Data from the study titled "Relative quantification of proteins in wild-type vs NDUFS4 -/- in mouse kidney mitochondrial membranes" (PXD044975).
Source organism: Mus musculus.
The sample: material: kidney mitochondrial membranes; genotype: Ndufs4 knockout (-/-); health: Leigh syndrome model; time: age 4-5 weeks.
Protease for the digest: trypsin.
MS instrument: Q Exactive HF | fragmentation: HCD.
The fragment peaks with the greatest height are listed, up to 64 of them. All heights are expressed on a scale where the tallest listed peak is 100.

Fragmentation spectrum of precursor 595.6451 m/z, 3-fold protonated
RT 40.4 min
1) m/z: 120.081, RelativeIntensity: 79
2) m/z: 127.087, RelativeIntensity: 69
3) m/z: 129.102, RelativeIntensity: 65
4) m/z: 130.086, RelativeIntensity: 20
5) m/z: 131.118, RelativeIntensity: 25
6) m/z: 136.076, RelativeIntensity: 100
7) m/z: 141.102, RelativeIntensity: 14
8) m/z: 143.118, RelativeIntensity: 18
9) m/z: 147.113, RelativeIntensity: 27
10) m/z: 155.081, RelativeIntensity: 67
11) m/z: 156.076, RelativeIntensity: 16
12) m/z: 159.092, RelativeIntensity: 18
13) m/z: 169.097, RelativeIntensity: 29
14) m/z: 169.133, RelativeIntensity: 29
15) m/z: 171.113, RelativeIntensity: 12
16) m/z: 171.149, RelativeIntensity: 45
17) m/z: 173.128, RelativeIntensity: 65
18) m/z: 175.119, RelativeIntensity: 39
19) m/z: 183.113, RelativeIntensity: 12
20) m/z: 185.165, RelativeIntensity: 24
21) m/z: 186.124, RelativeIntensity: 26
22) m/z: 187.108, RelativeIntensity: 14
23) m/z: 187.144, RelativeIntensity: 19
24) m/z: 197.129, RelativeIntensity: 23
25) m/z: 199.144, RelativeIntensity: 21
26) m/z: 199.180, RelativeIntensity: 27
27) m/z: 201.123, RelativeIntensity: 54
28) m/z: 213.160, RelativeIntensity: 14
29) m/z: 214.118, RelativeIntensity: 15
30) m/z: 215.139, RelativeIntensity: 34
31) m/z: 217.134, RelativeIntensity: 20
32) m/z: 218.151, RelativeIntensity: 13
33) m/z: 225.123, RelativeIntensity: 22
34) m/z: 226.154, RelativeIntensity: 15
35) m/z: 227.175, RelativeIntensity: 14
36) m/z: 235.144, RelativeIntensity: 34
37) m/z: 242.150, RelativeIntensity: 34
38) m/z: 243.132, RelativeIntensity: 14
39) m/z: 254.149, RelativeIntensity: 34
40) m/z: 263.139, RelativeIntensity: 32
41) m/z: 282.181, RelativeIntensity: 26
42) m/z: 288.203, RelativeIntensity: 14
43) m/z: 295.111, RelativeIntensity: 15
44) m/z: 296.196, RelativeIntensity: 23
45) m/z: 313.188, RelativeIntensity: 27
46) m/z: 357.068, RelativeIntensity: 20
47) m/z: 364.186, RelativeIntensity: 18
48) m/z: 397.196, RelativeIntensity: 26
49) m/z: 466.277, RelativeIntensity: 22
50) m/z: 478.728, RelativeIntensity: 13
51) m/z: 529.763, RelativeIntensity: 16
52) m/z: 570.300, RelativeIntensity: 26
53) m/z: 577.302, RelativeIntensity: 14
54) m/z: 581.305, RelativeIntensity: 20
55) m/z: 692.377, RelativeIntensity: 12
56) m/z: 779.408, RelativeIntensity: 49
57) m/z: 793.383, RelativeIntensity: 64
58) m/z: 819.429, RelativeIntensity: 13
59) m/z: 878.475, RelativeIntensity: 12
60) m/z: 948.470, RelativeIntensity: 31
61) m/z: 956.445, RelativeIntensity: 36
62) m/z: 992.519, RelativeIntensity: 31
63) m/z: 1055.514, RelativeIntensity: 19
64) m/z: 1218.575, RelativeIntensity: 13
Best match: GPVLTVYVYPDDKYR (confident, 99%)
Mods: none
Chemical formula: C84H125N19O24
Mass error: -0.6 ppm
Share of listed intensity explained: 31%
Cleavages seen: 9 of 14
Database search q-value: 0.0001
Species: Mus musculus
Precursor neutral mass: 1783.913 Da
Residues whose order the peaks leave open: G1-P2, L4-V6, P10-D11, K13-Y14
Fragment ions:
1) m/z: 120.081, RelativeIntensity: 79, ion: n/a
2) m/z: 127.087, RelativeIntensity: 69, ion: a2
3) m/z: 129.102, RelativeIntensity: 65, ion: n/a
4) m/z: 130.086, RelativeIntensity: 20, ion: n/a
5) m/z: 131.118, RelativeIntensity: 25, ion: n/a
6) m/z: 136.076, RelativeIntensity: 100, ion: imm Y
7) m/z: 141.102, RelativeIntensity: 14, ion: n/a
8) m/z: 143.118, RelativeIntensity: 18, ion: n/a
9) m/z: 147.113, RelativeIntensity: 27, ion: n/a
10) m/z: 155.081, RelativeIntensity: 67, ion: b2
11) m/z: 156.076, RelativeIntensity: 16, ion: n/a
12) m/z: 159.092, RelativeIntensity: 18, ion: n/a
13) m/z: 169.097, RelativeIntensity: 29, ion: n/a
14) m/z: 169.133, RelativeIntensity: 29, ion: n/a
15) m/z: 171.113, RelativeIntensity: 12, ion: n/a
16) m/z: 171.149, RelativeIntensity: 45, ion: n/a
17) m/z: 173.128, RelativeIntensity: 65, ion: n/a
18) m/z: 175.119, RelativeIntensity: 39, ion: y1
19) m/z: 183.113, RelativeIntensity: 12, ion: n/a
20) m/z: 185.165, RelativeIntensity: 24, ion: n/a
21) m/z: 186.124, RelativeIntensity: 26, ion: n/a
22) m/z: 187.108, RelativeIntensity: 14, ion: n/a
23) m/z: 187.144, RelativeIntensity: 19, ion: n/a
24) m/z: 197.129, RelativeIntensity: 23, ion: n/a
25) m/z: 199.144, RelativeIntensity: 21, ion: n/a
26) m/z: 199.180, RelativeIntensity: 27, ion: n/a
27) m/z: 201.123, RelativeIntensity: 54, ion: n/a
28) m/z: 213.160, RelativeIntensity: 14, ion: n/a
29) m/z: 214.118, RelativeIntensity: 15, ion: n/a
30) m/z: 215.139, RelativeIntensity: 34, ion: n/a
31) m/z: 217.134, RelativeIntensity: 20, ion: n/a
32) m/z: 218.151, RelativeIntensity: 13, ion: n/a
33) m/z: 225.123, RelativeIntensity: 22, ion: n/a
34) m/z: 226.154, RelativeIntensity: 15, ion: a3
35) m/z: 227.175, RelativeIntensity: 14, ion: n/a
36) m/z: 235.144, RelativeIntensity: 34, ion: n/a
37) m/z: 242.150, RelativeIntensity: 34, ion: n/a
38) m/z: 243.132, RelativeIntensity: 14, ion: n/a
39) m/z: 254.149, RelativeIntensity: 34, ion: b3
40) m/z: 263.139, RelativeIntensity: 32, ion: n/a
41) m/z: 282.181, RelativeIntensity: 26, ion: n/a
42) m/z: 288.203, RelativeIntensity: 14, ion: n/a
43) m/z: 295.111, RelativeIntensity: 15, ion: n/a
44) m/z: 296.196, RelativeIntensity: 23, ion: n/a
45) m/z: 313.188, RelativeIntensity: 27, ion: n/a
46) m/z: 357.068, RelativeIntensity: 20, ion: n/a
47) m/z: 364.186, RelativeIntensity: 18, ion: internal TVY
48) m/z: 397.196, RelativeIntensity: 26, ion: y6²⁺
49) m/z: 466.277, RelativeIntensity: 22, ion: y3
50) m/z: 478.728, RelativeIntensity: 13, ion: y7²⁺
51) m/z: 529.763, RelativeIntensity: 16, ion: n/a
52) m/z: 570.300, RelativeIntensity: 26, ion: n/a
53) m/z: 577.302, RelativeIntensity: 14, ion: n/a
54) m/z: 581.305, RelativeIntensity: 20, ion: y4
55) m/z: 692.377, RelativeIntensity: 12, ion: n/a
56) m/z: 779.408, RelativeIntensity: 49, ion: n/a
57) m/z: 793.383, RelativeIntensity: 64, ion: y6
58) m/z: 819.429, RelativeIntensity: 13, ion: n/a
59) m/z: 878.475, RelativeIntensity: 12, ion: n/a
60) m/z: 948.470, RelativeIntensity: 31, ion: n/a
61) m/z: 956.445, RelativeIntensity: 36, ion: y7
62) m/z: 992.519, RelativeIntensity: 31, ion: n/a
63) m/z: 1055.514, RelativeIntensity: 19, ion: y8
64) m/z: 1218.575, RelativeIntensity: 13, ion: y9